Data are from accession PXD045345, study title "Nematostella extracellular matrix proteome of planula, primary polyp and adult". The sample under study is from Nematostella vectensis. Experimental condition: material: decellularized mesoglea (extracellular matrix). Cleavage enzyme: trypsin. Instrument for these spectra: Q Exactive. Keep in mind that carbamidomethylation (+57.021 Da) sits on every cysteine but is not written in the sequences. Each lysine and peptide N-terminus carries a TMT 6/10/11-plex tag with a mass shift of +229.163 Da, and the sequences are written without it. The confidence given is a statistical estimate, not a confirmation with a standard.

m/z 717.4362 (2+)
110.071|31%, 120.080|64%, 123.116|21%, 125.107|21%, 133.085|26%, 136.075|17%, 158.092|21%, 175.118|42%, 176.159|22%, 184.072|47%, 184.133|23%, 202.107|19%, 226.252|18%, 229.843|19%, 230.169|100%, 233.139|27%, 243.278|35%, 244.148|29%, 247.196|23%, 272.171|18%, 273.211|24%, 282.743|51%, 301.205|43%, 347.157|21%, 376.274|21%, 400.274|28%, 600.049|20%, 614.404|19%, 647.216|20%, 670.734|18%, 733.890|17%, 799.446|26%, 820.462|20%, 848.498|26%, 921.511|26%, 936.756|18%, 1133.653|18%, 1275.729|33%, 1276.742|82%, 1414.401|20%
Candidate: AVLTSFINAIR [almost certain]
Calculated monoisotopic mass: 1432.8605 Da; Error: -1.8 ppm; Intensity explained: 37%; Cleavages seen: 6 of 10; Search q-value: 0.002; Source protein: UNC-45/Cro1/She4 central domain-containing protein (NEMVEDRAFT_v1g245134, A7SGJ7); Taxon: Nematostella vectensis; Residues whose order the peaks leave open: S5-F6, I7-I10
Matched peaks: 120.080: F immonium, 158.092: y1-17, 175.118: y1, 230.169: whole tag, 273.211: a1, 301.205: b1, 400.274: b2, 614.404: b4, 820.462: y7, 848.498: b6, 921.511: y8, 1133.653: y10